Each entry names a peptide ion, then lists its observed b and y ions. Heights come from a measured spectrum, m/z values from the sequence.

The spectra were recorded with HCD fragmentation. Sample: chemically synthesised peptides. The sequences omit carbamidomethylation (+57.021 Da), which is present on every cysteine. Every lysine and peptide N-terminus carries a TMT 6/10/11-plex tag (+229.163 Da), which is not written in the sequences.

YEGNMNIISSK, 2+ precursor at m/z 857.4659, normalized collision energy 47
376.276	39 y1
393.234	89 b1
463.308	28 y2
522.276	72 b2
550.340	40 y3
579.298	37 b3
663.424	15 y4
693.341	100 b4
776.508	4 y5
824.381	31 b5
890.551	3 y6
938.424	58 b6
1051.508	5 b7

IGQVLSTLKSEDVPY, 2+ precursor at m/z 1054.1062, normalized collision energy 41
182.081	2 y1
279.134	58 y2
343.254	70 b1
400.276	48 b2
528.334	100 b3
627.403	51 b4
699.958	11 b9^2
740.487	26 b5
743.474	4 b10^2
807.995	7 b11^2
827.519	15 b6
865.509	50 b12^2
915.043	1 b13^2
928.567	11 b7
1041.651	6 b8
1066.562	1 y7

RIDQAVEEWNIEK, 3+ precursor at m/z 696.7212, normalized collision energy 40
193.639	5 b1^2
307.695	100 b3^2
371.724	35 b4^2
376.276	66 y1
386.271	10 b1
407.243	46 b5^2
456.777	32 b6^2
505.318	97 y2
521.298	60 b7^2
585.819	47 b8^2
614.382	47 b3
618.402	42 y3
678.859	7 b9^2
732.445	39 y4
735.881	11 b10^2
742.441	17 b4
813.478	22 b5
912.546	12 b6
918.525	10 y5
1041.589	24 b7
1047.567	4 y6
1170.632	27 b8
1176.610	3 y7
1356.711	2 b9
1470.754	5 b10

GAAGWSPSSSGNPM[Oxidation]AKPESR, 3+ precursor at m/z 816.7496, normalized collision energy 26
175.119	23 y1
262.151	92 y2
287.192	9 b1
358.229	30 b2
423.256	12 y5^2
429.266	32 b3
486.287	13 b4
488.246	62 y4
580.818	72 y8^2
637.840	17 y9^2
666.351	19 y10^2
672.367	47 b5
709.867	10 y11^2
753.383	12 y12^2
759.399	100 b6
845.425	49 y14^2
888.941	32 y15^2
943.484	11 b8
981.001	87 b16^2
981.981	42 y16^2
1010.491	21 y17^2
1030.516	13 b9
1046.010	18 y18^2
1094.049	78 b18^2
1137.565	13 b19^2
1160.630	33 y8
1288.612	46 b12

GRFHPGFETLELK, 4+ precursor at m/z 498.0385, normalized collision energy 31
245.184	8 y2^2
364.214	10 b4^2
376.276	100 y1
386.540	6 b8^3
412.740	1 b5^2
420.223	13 b9^3
441.251	8 b6^2
489.360	80 y2
514.785	13 b7^2
579.306	54 b8^2
618.402	56 y3
629.830	77 b9^2
686.372	36 b10^2
727.420	7 b4
731.486	4 y4
750.893	42 b11^2

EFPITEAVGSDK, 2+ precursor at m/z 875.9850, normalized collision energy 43
359.213	100 b1
376.276	46 y1
491.303	6 y2
506.281	38 b2
578.335	6 y3
603.334	13 b3
635.356	19 y4
716.418	8 b4
734.425	7 y5
805.462	7 y6
817.466	5 b5
934.504	3 y7
946.508	6 b6
1017.545	5 b7
1035.552	4 y8
1245.689	2 y10

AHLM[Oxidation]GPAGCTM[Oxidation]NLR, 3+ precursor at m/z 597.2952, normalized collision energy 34
175.119	10 y1
219.637	16 b2^2
276.179	54 b3^2
288.203	3 y2
301.207	14 b1
325.668	1 y5^2
349.696	72 b4^2
378.207	75 b5^2
402.246	5 y3
405.683	2 y6^2
426.734	17 b6^2
438.266	100 b2
462.252	18 b7^2
490.763	9 b8^2
518.239	22 y9^2
546.750	10 y10^2
549.281	4 y4
551.350	27 b3
570.778	2 b9^2
620.268	2 y11^2
650.329	7 y5
698.386	8 b4
755.407	8 b5
810.360	5 y6
867.381	17 y7
938.418	8 y8
1035.471	6 y9
1092.492	10 y10

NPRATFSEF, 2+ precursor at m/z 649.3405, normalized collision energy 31
166.086	14 y1
295.129	3 y2
334.706	3 b4^2
344.213	33 b1
382.161	5 y3
385.230	5 b5^2
458.764	7 b6^2
502.280	19 b7^2
529.229	2 y4
566.801	100 b8^2
597.367	4 b3
668.404	2 b4
769.452	2 b5
916.520	5 b6
954.468	48 y8
1003.552	7 b7
1132.595	9 b8

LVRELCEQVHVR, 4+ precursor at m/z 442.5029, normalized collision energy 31
175.119	22 y1
206.127	35 y3^2
255.661	8 y4^2
274.187	37 y2
299.716	4 b3^2
343.254	6 b1
364.237	10 b4^2
411.246	100 y3
420.779	22 b5^2
464.227	4 y7^2
498.608	2 b10^3
500.794	45 b6^2
510.315	35 y4
565.315	84 b7^2
629.345	88 b8^2
638.373	8 y5
678.879	18 b9^2
712.875	4 y11^2
767.416	4 y6
1129.624	2 b7
1257.682	2 b8

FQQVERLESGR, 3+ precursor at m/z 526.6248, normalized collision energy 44
175.119	59 y1
232.140	14 y2
319.172	86 y3
359.204	27 y6^2
377.239	77 b1
423.725	4 y7^2
448.215	45 y4
473.259	7 y8^2
505.297	100 b2
509.288	17 b6^2
537.289	8 y9^2
561.299	64 y5
565.830	4 b7^2
601.318	13 y10^2
630.351	15 b8^2
633.356	77 b3
673.867	3 b9^2
702.378	13 b10^2
717.400	3 y6
732.424	17 b4
861.467	11 b5

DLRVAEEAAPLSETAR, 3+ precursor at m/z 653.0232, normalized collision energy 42
175.119	100 y1
246.156	14 y2
307.695	46 b3^2
345.197	75 b1
347.204	48 y3
357.229	6 b4^2
387.211	14 y7^2
392.748	11 b5^2
457.269	34 b6^2
458.281	16 b2
476.246	8 y4
521.790	74 b7^2
557.309	60 b8^2
563.278	41 y5
592.827	77 b9^2
614.382	2 b3
641.354	19 b10^2
676.362	21 y6
697.896	11 b11^2
741.412	9 b12^2
750.394	2 y14^2
773.415	51 y7
805.933	3 b13^2
806.936	36 y15^2
844.452	12 y8
856.457	1 b14^2
891.975	2 b15^2
913.530	3 b6
915.489	15 y9
1042.573	5 b7
1044.532	7 y10
1113.610	4 b8
1173.575	3 y11
1184.647	7 b9
1244.612	4 y12
1343.680	2 y13

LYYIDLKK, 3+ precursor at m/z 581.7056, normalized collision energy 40
343.254	63 b1
367.270	5 y2^2
376.276	42 y1
423.812	100 y3^2
481.326	13 y4^2
506.318	45 b2
537.868	13 y5^2
619.400	21 y6^2
669.381	38 b3
684.421	7 b7^2
700.931	36 y7^2
733.534	9 y2
782.465	14 b4
846.618	10 y3
897.492	59 b5
961.645	16 y4
1010.576	9 b6
1074.729	10 y5
1237.792	5 y6
1400.855	3 y7

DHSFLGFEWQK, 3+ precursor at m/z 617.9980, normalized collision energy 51
241.632	62 b2^2
285.148	42 b3^2
345.197	100 b1
358.682	7 b4^2
376.276	57 y1
443.735	1 b6^2
482.256	80 b2
504.334	31 y2
569.288	67 b3
690.414	7 y3
716.357	19 b4
819.456	2 y4
829.441	5 b5
886.462	6 b6

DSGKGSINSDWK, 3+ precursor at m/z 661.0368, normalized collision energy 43
345.197	59 b1
376.276	62 y1
423.758	7 b4^2
432.229	13 b2
452.269	9 b5^2
489.251	10 b3
495.785	29 b6^2
552.327	6 b7^2
562.355	100 y2
609.348	15 b8^2
652.864	4 b9^2
677.382	11 y3
710.378	40 b10^2
764.414	12 y4
775.441	2 y10^2
803.417	2 b11^2
818.957	6 y11^2
846.509	3 b4
878.457	11 y5
903.530	4 b5
990.562	3 b6
991.541	5 y6
1078.573	2 y7
1135.594	6 y8
1217.689	2 b8
1419.748	3 b10